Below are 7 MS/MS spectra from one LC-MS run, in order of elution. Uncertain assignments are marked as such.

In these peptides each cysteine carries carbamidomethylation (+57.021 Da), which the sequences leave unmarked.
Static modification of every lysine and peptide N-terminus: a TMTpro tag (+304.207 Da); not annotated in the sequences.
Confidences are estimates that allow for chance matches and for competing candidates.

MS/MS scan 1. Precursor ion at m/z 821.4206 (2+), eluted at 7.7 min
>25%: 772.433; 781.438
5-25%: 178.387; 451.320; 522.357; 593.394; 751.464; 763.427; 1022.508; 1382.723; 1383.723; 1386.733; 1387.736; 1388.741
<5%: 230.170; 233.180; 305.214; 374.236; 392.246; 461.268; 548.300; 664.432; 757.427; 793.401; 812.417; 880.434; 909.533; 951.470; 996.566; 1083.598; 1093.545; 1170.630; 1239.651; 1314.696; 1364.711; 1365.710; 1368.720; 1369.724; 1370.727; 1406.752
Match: S[+79.9663]SSSSASAAAK
Reliability: low
Other candidates: SS[+79.9663]SSSASAAAK - low
The peaks do not settle the modification site.
Organism: Mus musculus
Marked peaks for the first candidate: 305.21 is cleaved tag; 451.32 is y1; 461.27 is b2-H3PO4; 522.36 is y2; 548.30 is b3-H3PO4; 593.39 is y3; 664.43 is y4; 751.46 is y5; 772.43 is p-H3PO4++; 793.40 is b6-H3PO4; 812.42 is p-H2O++; 880.43 is b7-H3PO4; 909.53 is y7; 951.47 is b8-H3PO4; 996.57 is y8; 1022.51 is b9-H3PO4; 1083.60 is y9; 1093.55 is b10-H3PO4; 1170.63 is y10

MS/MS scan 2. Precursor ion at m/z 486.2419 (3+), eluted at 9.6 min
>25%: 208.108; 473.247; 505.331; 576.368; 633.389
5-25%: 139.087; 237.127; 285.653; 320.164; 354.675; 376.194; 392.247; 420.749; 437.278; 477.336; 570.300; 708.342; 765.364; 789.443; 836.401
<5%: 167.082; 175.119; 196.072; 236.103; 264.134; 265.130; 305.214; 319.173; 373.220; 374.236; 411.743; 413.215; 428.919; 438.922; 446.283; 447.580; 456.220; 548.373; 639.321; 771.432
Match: SLAGSS[+79.9663]PPGSGR
Reliability: fairly high
Other candidates: nothing close
Formula: C51[13C]7H99N16[15N]2O23P
Share of listed intensity explained: 66%
Bond coverage: 9 of 11
Organism: Mus musculus
Marked peaks: 175.12 is y1; 237.13 is y5++; 285.65 is y6++; 305.21 is cleaved tag; 319.17 is y3; 320.16 is y7-H3PO4++; 376.19 is y4; 392.25 is b1; 456.22 is y5-NH3; 473.25 is y5; 477.34 is a2; 505.33 is b2; 548.37 is a3; 570.30 is y6; 576.37 is b3; 633.39 is b4; 639.32 is y7-H3PO4; 789.44 is b6-H3PO4

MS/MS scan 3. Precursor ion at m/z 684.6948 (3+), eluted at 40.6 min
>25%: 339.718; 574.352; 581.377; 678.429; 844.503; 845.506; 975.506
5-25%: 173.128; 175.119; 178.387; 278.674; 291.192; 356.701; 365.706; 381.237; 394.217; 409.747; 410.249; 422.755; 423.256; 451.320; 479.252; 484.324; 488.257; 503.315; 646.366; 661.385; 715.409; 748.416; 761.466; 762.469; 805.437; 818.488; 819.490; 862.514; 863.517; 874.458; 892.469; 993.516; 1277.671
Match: PTASSGSTVTT[+79.9663]PPPLVR
Reliability: fairly high
Other candidates: nothing close
Formula: C80[13C]7H148N21[15N]2O31P
Share of listed intensity explained: 56%
Bond coverage: 11 of 16
Organism: Mus musculus
Marked peaks: 175.12 is y1; 291.19 is y5++; 339.72 is y6++; 381.24 is y7-H3PO4++; 484.32 is y4; 503.32 is b2; 574.35 is b3; 581.38 is y5; 661.39 is b4; 678.43 is y6; 748.42 is b5; 761.47 is y7-H3PO4; 805.44 is b6; 862.51 is y8-H3PO4; 874.46 is b7-H2O; 892.47 is b7; 975.51 is b8-H2O; 993.52 is b8

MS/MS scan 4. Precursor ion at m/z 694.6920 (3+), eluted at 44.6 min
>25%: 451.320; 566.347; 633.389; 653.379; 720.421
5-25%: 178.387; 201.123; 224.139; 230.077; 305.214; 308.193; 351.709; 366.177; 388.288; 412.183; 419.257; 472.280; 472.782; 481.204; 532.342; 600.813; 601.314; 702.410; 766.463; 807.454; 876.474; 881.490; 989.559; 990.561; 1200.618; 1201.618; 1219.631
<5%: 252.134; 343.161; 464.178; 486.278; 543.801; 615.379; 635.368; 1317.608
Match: NLTSSS[+79.9663]LNDISDK
Reliability: fairly high
Other candidates: nothing close
Formula: C72[13C]14H147N18[15N]4O34P
Share of listed intensity explained: 68%
Bond coverage: 10 of 12
Organism: Mus musculus
Marked peaks: 201.12 is int IS; 230.08 is int ND; 305.21 is cleaved tag; 343.16 is int LND; 419.26 is b1; 451.32 is y1; 532.34 is b2; 566.35 is y2; 615.38 is b3-H2O; 633.39 is b3; 635.37 is y3-H2O; 653.38 is y3; 702.41 is b4-H2O; 720.42 is b4; 766.46 is y4; 807.45 is b5; 876.47 is b6-H3PO4; 881.49 is y5; 989.56 is b7-H3PO4; 990.56 is b7-H3PO4 iso1

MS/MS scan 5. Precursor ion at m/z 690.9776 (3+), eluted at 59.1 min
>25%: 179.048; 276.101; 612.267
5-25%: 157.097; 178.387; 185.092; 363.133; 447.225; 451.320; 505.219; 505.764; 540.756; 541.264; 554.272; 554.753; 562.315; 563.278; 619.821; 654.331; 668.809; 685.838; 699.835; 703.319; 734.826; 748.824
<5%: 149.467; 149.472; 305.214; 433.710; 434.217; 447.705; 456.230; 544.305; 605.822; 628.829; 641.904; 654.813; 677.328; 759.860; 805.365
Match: STS[+79.9663]PHDVDLCLVSPC
Reliability: medium
Other candidates: S[+79.9663]TSPHDVDLCLVSPC - very low; ST[+79.9663]SPHDVDLCLVSPC - very low
The peaks do not settle the modification site.
Organism: Mus musculus
Marked peaks for the first candidate: 157.10 is int SP-CO; 179.05 is y1; 185.09 is int SP; 276.10 is y2; 305.21 is cleaved tag; 363.13 is y3; 447.71 is b5++; 456.23 is b6-H3PO4++; 505.22 is b6++; 505.76 is b7-H3PO4++; 554.75 is b7++; 562.32 is b3-H3PO4; 563.28 is b8-H3PO4++; 612.27 is b8++; 619.82 is b9-H3PO4++; 668.81 is b9++; 677.33 is int PHDVDL; 699.84 is b10-H3PO4++; 748.82 is b10++; 805.37 is b11++

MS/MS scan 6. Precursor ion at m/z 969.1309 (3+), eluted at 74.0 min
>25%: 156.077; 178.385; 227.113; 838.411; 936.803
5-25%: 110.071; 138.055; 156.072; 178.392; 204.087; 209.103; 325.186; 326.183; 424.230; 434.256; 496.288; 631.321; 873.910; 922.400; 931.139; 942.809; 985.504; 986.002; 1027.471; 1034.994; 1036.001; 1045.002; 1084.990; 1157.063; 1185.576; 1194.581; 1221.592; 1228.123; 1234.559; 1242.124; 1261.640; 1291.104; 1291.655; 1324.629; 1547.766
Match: ETTSDPSRT[+79.9663]PEEEPLNLEGLVAH
Reliability: low
Other candidates: ETTSDPS[+79.9663]RTPEEEPLNLEGLVAH - very low
The peaks do not settle the modification site.
Organism: Mus musculus
Marked peaks for the first candidate: 110.07 is H immonium; 156.08 is y1; 209.10 is y2-H2O; 227.11 is y2; 325.19 is int PLN; 326.18 is y3; 434.26 is b1; 496.29 is y5; 631.32 is b9-H3PO4++; 838.41 is b5; 922.40 is b13++; 985.50 is y18-H3PO4++; 986.00 is y18-H3PO4++ iso1; 1027.47 is b15++; 1261.64 is b9-H3PO4

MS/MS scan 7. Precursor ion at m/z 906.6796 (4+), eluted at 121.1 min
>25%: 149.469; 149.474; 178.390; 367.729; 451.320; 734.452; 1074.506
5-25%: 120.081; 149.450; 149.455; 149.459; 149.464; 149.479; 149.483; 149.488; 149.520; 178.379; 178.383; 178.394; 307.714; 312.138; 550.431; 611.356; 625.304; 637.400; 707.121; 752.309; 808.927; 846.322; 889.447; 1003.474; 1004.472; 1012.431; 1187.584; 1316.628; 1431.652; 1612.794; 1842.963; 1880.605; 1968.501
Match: AFSYDDALEDPAPMT[+79.9663]PPPSDMGSIPWK
Reliability: medium
Other candidates: AFSYDDALEDPAPMTPPPSDMGS[+79.9663]IPWK - very low; AFSYDDALEDPAPMTPPPS[+79.9663]DMGSIPWK - very low
The peaks do not settle the modification site.
Marked peaks for the first candidate: 120.08 is F immonium; 367.73 is y3++; 451.32 is y1; 637.40 is y2; 734.45 is y3; 1003.47 is b6; 1004.47 is y15-NH3++; 1074.51 is b7; 1187.58 is b8; 1316.63 is b9; 1431.65 is b10

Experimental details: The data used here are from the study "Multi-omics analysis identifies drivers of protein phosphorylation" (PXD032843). Organism: Mus musculus. Recorded for this sample: strain: Collaborative Cross strains (mixed in multiplex); material: kidney; treatment: fasted 6 hours; extract: Fe-NTA phosphopeptide enrichment; multiplexed samples: male and female mice of 58 Collaborative Cross strains plus pooled reference. The digesting enzyme was trypsin. The technique used to fragment the peptides was HCD.